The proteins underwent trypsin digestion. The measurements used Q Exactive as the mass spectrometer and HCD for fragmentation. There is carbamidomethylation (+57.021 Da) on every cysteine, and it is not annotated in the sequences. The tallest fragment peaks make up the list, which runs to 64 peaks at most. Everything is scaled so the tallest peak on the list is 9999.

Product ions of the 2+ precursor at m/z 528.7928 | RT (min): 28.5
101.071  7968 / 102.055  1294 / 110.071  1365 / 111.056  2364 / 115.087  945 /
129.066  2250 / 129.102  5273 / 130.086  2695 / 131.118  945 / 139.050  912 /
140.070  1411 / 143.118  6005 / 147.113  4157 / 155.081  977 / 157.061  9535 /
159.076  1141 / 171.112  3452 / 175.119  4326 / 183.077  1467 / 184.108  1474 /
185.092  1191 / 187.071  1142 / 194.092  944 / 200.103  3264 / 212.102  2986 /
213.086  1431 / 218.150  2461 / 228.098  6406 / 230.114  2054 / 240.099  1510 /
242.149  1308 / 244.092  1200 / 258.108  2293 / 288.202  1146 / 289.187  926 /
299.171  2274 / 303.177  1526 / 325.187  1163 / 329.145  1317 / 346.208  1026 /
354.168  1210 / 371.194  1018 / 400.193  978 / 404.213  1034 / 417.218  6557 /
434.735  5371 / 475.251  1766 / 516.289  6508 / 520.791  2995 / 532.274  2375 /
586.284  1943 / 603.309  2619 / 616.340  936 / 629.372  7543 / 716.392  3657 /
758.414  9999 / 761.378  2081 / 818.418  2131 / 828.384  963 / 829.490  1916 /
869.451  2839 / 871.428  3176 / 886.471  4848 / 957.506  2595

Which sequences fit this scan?
VAQELVNQR - secure

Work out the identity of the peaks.
101.071 imm. Q | 102.055 imm. E | 143.118 a2 | 171.112 b2 | 175.119 y1 | 299.171 b3 | 303.177 y2 | 329.145 int. AQE | 371.194 y6-NH3²⁺ | 400.193 y3-NH3 | 417.218 y3 | 434.735 y7-H2O²⁺ | 516.289 y4 | 629.372 y5 | 758.414 y6 | 869.451 y7-NH3 | 886.471 y7 | 957.506 y8

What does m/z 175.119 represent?
Assignment for m/z 175.119: y1, i.e. the last residue (R), charge 1+.

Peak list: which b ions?
b2 and b3.

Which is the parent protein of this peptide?
Chlorophyll a-b binding protein, chloroplastic (D9Q98_008852, A0A9D4TIS0), residues 219 to 227.

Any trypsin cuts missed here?
No missed cleavages.